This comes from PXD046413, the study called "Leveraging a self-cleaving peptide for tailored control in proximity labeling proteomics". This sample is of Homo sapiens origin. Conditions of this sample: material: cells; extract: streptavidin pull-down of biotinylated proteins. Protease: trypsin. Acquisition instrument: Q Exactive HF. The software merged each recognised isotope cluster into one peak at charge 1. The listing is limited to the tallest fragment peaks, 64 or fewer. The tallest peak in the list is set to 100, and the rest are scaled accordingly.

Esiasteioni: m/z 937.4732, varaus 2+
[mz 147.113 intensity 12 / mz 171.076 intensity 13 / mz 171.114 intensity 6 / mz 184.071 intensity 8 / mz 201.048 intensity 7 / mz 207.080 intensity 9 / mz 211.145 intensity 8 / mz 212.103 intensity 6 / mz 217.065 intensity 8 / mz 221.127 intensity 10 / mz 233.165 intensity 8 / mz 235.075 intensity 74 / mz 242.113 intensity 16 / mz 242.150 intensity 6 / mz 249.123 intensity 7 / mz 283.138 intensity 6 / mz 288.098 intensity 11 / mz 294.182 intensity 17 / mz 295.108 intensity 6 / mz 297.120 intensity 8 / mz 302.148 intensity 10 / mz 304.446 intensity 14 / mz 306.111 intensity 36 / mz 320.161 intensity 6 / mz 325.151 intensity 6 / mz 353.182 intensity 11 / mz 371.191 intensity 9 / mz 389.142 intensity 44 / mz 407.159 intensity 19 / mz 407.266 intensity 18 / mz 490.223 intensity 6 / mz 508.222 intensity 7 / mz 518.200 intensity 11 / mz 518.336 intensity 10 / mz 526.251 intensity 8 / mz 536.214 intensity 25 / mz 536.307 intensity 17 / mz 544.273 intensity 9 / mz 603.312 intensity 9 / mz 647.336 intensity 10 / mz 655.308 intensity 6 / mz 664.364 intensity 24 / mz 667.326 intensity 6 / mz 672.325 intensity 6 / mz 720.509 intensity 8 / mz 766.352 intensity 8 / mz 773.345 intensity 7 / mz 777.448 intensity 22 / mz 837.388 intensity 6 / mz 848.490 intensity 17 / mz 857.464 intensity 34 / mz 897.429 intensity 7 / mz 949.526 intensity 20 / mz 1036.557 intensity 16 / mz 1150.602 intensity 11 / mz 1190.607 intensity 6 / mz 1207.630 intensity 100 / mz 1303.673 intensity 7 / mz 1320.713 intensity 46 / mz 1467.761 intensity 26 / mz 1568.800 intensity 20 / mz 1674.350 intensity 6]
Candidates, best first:
1. M[+15.9949]SATFIGNSTAIQELFK, probability 0.85
2. M[+31.9898]AATFIGNSTAIQELFK, probability 0.05
Modifications: oxidation on M1; Molecular formula: C83H132N20O27S; Share of listed intensity explained: 66%; Neutral mass: 1872.932 Da
Ion assignments for the leading candidate: 147.113 -> y1, 171.076 -> b2-CH4SO, 171.114 -> int(IG), 207.080 -> a2, 217.065 -> b2-H2O, 221.127 -> int(TF-CO), 235.075 -> b2, 242.113 -> b3-CH4SO, 242.150 -> int(IQ), 249.123 -> int(TF), 288.098 -> b3-H2O, 294.182 -> y2, 302.148 -> int(ATF-H2O), 306.111 -> b3, 320.161 -> int(ATF), 353.182 -> int(IQE-H2O), 371.191 -> int(IQE), 407.159 -> b4, 407.266 -> y3, 536.214 -> b5-H2O, 536.307 -> y4, 603.312 -> b6-CH4SO, 647.336 -> y5-NH3, 664.364 -> y5, 777.448 -> y6, 848.490 -> y7, 949.526 -> y8, 1036.557 -> y9, 1150.602 -> y10, 1190.607 -> y11-NH3, 1207.630 -> y11, 1320.713 -> y12